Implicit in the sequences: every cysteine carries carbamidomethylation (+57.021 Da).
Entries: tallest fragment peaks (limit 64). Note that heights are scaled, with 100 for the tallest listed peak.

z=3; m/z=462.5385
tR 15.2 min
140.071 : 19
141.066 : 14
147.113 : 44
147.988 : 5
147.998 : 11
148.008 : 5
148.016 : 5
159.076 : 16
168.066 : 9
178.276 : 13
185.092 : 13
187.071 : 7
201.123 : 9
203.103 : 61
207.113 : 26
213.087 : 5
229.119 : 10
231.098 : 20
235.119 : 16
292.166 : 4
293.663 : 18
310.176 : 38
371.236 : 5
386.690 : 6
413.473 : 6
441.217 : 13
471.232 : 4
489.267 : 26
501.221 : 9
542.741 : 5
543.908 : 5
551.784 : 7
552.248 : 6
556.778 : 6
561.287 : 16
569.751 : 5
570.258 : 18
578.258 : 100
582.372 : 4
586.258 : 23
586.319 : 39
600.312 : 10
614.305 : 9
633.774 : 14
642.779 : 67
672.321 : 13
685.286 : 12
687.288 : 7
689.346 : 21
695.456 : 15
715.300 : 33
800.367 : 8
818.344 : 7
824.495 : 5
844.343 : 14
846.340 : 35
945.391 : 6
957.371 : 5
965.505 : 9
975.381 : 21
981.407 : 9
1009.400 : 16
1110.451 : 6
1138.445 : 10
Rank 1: TEARNEDEMYK (prob. 0.99)
Chemical formula: C56H88N16O23S | Calculated mass: 1384.5929 Da | Error: +0.6 ppm | Explained intensity: 41% | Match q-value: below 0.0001 | Observed mass: 1384.594 Da | Order taken from the database: R4-E6
Peak assignments:
578.26 y9²⁺
642.78 y10²⁺
203.10 a2
147.11 y1
310.18 y2
231.10 b2
570.26 y4
633.77 y10-H2O²⁺
441.22 y3
685.29 y5
945.39 b8
552.25 y4-H2O
213.09 b2-H2O
569.75 y9-NH3²⁺
542.74 y8²⁺
292.17 y2-H2O
471.23 internal EARN
Probably mixed in: GEPHHELPPGSTK (3+, m/z 462.57): b2 187.07, y5 489.27, y6 586.32, b6 687.29, b7 800.37, y9 965.51

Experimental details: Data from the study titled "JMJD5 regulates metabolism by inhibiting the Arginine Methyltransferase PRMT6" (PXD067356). Organisms in this study: Homo sapiens and Mus musculus. Sample conditions: genotype: JMJD5 catalytically dead mutant. Protein digestion was performed with trypsin. The instrument in this experiment was Orbitrap Fusion Lumos; ions were fragmented by HCD.